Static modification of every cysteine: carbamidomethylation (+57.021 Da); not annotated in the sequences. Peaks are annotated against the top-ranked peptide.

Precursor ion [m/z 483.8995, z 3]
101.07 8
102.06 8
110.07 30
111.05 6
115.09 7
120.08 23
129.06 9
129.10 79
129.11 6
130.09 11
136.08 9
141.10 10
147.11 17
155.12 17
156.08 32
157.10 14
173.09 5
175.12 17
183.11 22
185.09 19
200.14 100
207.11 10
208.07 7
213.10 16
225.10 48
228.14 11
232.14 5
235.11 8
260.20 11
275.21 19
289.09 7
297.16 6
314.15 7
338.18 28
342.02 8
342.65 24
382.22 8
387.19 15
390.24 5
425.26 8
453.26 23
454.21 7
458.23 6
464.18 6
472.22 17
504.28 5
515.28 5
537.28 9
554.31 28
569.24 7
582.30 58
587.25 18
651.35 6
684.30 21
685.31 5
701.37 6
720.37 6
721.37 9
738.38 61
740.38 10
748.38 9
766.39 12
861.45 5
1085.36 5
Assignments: {"y(1) +H": 156.08, "y(2) +G": 213.10, "y(3) +T": 314.15, "y(5) +GT": 472.22, "y(6) +D": 587.25, "y(7) +P": 684.30, "y(7) 2+": 342.65, "b(4)": 382.22, "b(5) +A": 453.26, "b(6) +E": 582.30, "b(8) +PS": 766.39, "y(5)-H2O": 454.21, "y(6)-H2O": 569.24, "b(8)-H2O": 748.38, "a(1)": 129.11, "a(5)": 425.26, "a(6)": 554.31, "int PGAA": 297.16, "imm E": 102.06, "imm H": 110.07}
Possible sequences:
1. RPGAAEPSPDGTTGH (prob. 99%)
PTMs: none; Molecular formula: C59H92N20O23; Calculated monoisotopic mass: 1448.6644 Da; Mass error: +8.4 ppm; Matched intensity: 33%; Protein's organism: Mus musculus; Precursor neutral mass: 1448.677 Da; Cleavage: one end was not made by the enzyme; Stretches of unproven order: R1-A4, P7-S8, G11-T12

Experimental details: In terms of species, the sample is from Mus musculus. Conditions of this sample: strain: AML12; material: extracellular vesicles from hepatocyte conditioned medium; genotype: wild type; medium: serum-free medium; time: 48 h conditioning; extract: ultracentrifugation EV pellet. The enzyme used for digestion was trypsin. Which instrument? Q Exactive.